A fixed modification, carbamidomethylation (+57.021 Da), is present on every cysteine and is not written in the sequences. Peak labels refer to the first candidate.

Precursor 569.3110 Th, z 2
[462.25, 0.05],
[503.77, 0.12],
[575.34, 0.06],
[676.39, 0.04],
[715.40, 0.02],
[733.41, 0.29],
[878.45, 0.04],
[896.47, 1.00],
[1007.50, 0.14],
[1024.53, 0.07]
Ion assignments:
| m/z | ion |
|---|---|
| 462.25 | y3 |
| 575.34 | y4 |
| 676.39 | y5 |
| 733.41 | y6 |
| 896.47 | y7 |
| 1024.53 | y8 |
| 715.40 | y6-H2O |
| 878.45 | y7-H2O |
| 1007.50 | y8-NH3 |
| 503.77 | y8-H2O(2+) |
Candidate: IQYGTLCIR[Methyl] (highly likely)
Mods: methylation on R9; Calculated monoisotopic mass: 1136.6012 Da; Mass error: +5.5 ppm; Explained intensity: 100%; Bonds covered: 6 of 8

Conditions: Biological source: Arabidopsis thaliana. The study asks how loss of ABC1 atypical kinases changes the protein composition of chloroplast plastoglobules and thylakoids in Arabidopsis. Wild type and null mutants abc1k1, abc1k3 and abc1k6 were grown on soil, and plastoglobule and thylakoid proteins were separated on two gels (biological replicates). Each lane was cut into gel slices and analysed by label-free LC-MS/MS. Sample details: strain: Col-0; time: 2.5 weeks growth; medium: soil, 16 hour photoperiod. Protease used: trypsin. The instrument was Q Exactive.